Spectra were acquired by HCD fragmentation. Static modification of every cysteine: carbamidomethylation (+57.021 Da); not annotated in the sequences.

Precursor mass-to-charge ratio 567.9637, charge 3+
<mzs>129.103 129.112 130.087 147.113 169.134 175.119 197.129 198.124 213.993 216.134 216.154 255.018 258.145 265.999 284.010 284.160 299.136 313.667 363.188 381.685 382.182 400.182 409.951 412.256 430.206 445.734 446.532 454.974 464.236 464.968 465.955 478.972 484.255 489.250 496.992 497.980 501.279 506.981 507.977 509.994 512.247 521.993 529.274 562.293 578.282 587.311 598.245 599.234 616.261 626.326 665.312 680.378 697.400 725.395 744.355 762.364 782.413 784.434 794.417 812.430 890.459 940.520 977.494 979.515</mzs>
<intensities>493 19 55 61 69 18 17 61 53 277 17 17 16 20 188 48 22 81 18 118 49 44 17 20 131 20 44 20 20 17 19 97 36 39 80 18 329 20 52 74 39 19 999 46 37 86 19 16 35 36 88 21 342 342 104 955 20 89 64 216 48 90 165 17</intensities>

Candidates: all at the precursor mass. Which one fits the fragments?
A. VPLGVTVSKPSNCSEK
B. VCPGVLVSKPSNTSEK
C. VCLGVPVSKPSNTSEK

C = VCLGVPVSKPSNTSEK.

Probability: 90%
Peak labels:
129.103	y(1)-H2O
130.087	y(1)-NH3
147.113	y(1)
169.134	internal VP-CO
197.129	internal VP
198.124	internal SK-H2O
216.134	internal SK
258.145	y(2)-H2O
284.160	internal PVS
299.136	internal PSN
363.188	y(3)
381.685	y(7) 2+
400.182	internal PSNT
412.256	internal PVSK
430.206	b(4)
445.734	y(8) 2+
464.236	y(4)
489.250	y(9) 2+
529.274	b(5)
562.293	p-NH3 3+
578.282	y(5)
587.311	y(11) 2+
616.261	internal PSNTSE
626.326	b(6)
665.312	y(6)
725.395	b(7)
744.355	y(7)-H2O
762.364	y(7)
784.434	a(8)
794.417	b(8)-H2O
812.430	b(8)
890.459	y(8)
940.520	b(9)
977.494	y(9)